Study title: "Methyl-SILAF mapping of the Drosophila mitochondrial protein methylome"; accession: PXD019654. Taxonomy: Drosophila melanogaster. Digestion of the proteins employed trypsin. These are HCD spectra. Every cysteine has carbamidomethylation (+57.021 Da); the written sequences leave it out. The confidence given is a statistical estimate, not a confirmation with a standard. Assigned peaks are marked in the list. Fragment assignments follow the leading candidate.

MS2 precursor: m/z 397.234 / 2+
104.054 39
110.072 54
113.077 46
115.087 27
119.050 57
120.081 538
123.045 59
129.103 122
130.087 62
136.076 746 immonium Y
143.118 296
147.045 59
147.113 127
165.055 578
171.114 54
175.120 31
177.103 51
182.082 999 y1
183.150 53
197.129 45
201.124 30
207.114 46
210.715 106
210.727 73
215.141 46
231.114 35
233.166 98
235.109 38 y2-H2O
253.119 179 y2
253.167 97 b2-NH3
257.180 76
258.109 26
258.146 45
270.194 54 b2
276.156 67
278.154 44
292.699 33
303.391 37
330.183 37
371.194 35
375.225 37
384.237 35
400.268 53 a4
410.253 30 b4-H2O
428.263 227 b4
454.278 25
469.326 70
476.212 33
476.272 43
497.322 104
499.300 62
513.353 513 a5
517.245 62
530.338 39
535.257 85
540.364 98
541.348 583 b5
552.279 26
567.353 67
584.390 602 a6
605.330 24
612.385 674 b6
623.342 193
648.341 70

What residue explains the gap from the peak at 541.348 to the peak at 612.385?
The distance between the peaks is 71.037, which fits the residue mass of alanine (A), 71.037.

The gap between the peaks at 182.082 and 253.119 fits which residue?
They sit 71.037 apart, and that matches alanine (A) (residue mass 71.037).

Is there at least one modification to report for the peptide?
Modifications to report: none.

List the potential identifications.
1) LRGTIAY (prob. 90%)

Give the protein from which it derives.
Pyruvate dehydrogenase E1 component subunit alpha (Pdha1, Q7KVX1), residues 424 to 430.

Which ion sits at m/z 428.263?
m/z 428.263 is identified as b4, representing the first 4 residues (LRGT), charge 1+.